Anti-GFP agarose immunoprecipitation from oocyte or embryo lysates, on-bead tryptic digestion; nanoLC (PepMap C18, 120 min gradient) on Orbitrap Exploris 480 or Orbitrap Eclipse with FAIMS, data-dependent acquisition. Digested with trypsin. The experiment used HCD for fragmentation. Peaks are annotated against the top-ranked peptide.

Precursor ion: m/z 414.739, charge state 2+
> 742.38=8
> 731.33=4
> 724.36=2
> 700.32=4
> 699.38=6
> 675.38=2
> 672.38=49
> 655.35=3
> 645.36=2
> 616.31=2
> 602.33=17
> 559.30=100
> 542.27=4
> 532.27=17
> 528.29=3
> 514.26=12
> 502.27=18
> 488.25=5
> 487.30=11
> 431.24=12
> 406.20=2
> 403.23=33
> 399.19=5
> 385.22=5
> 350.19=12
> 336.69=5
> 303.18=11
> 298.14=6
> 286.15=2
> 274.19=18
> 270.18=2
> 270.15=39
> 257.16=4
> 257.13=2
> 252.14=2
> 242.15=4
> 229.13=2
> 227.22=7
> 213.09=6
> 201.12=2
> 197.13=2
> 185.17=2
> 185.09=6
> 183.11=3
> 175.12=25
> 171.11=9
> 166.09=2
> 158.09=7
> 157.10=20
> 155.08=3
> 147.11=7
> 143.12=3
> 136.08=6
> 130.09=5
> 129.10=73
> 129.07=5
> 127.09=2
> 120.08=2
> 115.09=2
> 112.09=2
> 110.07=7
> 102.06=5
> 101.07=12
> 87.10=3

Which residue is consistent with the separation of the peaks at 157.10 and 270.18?
The peaks are 113.08 apart, matching leucine or isoleucine (L/I) with residue mass 113.08.

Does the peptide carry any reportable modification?
None to report.

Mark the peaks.
y1 175.12, y3 303.18, y4 431.24, y5 502.27, y6 559.30, y7 672.38, y7++ 336.69, b2 157.10, b3 270.18, y1-NH3 158.09, y2-NH3 229.13, y3-NH3 286.15, y6-NH3 542.27, y7-NH3 655.35, a2 129.10, int GA 129.07, int LG-CO 143.12, int LG 171.11, int LGA 242.15, int GAQ 257.13, imm. Q 101.07, imm. R-NH3 112.09

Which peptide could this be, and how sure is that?
GVLGAQGAR
Confidence in the match: firm, 99%
Runners-up: nothing close

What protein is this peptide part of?
Collagen alpha-2(I) chain isoform X1 (col1a2, Q6IQX2), residues 147 to 155.

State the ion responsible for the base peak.
m/z 559.30 corresponds to y6, i.e. the last 6 residues (GAQGAR), charge 1+.

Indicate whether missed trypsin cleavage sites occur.
None present.